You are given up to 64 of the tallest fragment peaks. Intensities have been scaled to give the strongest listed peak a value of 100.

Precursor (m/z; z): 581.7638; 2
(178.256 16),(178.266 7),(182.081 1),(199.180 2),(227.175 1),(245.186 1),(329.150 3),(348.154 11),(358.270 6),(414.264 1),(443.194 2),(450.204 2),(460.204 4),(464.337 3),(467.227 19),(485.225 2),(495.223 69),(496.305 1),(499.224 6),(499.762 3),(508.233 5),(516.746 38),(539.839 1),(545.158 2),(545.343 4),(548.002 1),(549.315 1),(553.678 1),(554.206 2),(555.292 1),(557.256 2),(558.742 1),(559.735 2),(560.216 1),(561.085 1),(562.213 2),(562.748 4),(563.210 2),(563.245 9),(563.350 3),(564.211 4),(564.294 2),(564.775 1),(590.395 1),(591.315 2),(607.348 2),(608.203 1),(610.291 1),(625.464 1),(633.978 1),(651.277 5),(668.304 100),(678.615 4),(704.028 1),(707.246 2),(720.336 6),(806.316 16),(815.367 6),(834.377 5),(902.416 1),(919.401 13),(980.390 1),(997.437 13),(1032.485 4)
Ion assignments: y2 (329.150), b3 (348.154), y3 (443.194), a4 (467.227), b4 (495.223), y5-NH3 (651.277), y5 (668.304), b6 (720.336), y6 (815.367), b7 (834.377), b8 (997.437)
Suggested sequence: AEFFPQNYF
Est. probability: 99%
PTMs: none; Formula: C58H71N11O15; Calculated mass: 1161.5131 Da; Intensity explained: 55%; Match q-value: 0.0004; Protein: Telomere length regulation protein TEL2 homolog (TELO2, Q9Y4R8); Precursor neutral mass: 1161.513 Da

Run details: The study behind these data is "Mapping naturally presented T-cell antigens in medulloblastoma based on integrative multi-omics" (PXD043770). This one is from Homo sapiens. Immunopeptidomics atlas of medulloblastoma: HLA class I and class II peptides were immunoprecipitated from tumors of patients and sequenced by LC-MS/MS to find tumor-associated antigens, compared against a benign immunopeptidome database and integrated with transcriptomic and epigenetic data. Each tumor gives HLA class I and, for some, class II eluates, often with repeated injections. Sample details: material: brain tumor tissue; clinical group: medulloblastoma; extract: HLA class I immunoprecipitation (W6/32). The peptides under study were measured in the absence of a protease digestion step. Setup: Orbitrap Fusion Lumos, CID.